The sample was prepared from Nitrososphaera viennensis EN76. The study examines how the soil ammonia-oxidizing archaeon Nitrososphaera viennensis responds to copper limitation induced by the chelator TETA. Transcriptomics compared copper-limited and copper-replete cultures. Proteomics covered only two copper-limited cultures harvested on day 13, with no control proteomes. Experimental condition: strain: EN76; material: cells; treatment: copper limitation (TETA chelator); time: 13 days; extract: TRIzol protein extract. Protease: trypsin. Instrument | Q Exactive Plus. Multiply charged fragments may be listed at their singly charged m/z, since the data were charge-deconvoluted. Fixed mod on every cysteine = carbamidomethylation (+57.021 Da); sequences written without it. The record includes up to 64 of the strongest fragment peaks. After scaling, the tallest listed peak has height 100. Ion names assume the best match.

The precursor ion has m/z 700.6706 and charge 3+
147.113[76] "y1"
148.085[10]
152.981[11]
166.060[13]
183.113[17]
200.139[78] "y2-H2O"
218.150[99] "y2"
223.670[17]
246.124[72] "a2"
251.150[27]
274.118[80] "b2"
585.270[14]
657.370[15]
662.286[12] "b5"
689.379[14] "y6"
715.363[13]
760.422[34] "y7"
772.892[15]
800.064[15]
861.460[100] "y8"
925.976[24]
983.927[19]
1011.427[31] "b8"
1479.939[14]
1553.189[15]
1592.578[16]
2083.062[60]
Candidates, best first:
1. SWMKEYDAEVTAEKVDAK	strong, 90%
Chemical formula: C92H142N22O32S | Error: +0.9 ppm | Matched intensity: 65% | Bonds covered: 8 of 17 | Measured neutral mass: 2098.990 Da